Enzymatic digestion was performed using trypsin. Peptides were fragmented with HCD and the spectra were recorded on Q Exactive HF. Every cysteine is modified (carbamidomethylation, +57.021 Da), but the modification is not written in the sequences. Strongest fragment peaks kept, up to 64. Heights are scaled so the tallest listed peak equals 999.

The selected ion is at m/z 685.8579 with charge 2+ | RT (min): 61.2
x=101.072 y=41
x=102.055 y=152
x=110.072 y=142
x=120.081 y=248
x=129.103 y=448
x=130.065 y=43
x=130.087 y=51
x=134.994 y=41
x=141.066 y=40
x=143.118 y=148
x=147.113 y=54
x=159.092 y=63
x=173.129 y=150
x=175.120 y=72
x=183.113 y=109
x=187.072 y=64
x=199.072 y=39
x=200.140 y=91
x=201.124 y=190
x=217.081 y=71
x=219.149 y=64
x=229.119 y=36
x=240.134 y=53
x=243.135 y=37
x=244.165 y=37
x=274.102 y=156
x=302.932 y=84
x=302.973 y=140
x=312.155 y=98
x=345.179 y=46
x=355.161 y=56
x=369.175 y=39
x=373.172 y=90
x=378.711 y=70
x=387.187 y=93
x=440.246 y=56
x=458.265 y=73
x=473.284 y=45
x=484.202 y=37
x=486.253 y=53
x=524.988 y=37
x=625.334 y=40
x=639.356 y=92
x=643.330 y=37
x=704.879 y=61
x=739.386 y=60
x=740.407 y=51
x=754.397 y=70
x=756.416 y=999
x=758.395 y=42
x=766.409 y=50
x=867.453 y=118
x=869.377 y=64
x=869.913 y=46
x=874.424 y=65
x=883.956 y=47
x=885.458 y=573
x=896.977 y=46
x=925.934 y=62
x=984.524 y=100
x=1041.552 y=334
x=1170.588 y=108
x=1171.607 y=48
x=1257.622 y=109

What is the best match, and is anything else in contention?
LSEGVEPWRGQL (confidence 0.99)

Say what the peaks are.
101.072: imm. Q; 102.055: imm. E; 159.092: imm. W; 173.129: a2; 183.113: b2-H2O; 187.072: int EG; 199.072: int SE-H2O; 201.124: b2; 217.081: int SE; 229.119: int VE; 243.135: y2-NH3; 274.102: int SEG; 312.155: b3-H2O; 369.175: b4-H2O; 373.172: int SEGV; 378.711: y6++; 387.187: b4; 473.284: y4; 486.253: b5; 739.386: y6-NH3; 756.416: y6; 867.453: y7-H2O; 885.458: y7; 984.524: y8; 1041.552: y9; 1170.588: y10; 1257.622: y11

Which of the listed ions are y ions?
y4, y6, y7, y8, y9, y10 and y11.

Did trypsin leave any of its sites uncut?
The sequence shows 1: after R9.

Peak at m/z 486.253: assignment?
m/z 486.253 is assigned as b5, that is, the first 5 residues (LSEGV), charge 1+.

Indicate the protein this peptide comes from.
Histone acetyltransferase KAT6A (KAT6A, Q92794), residues 940 to 951.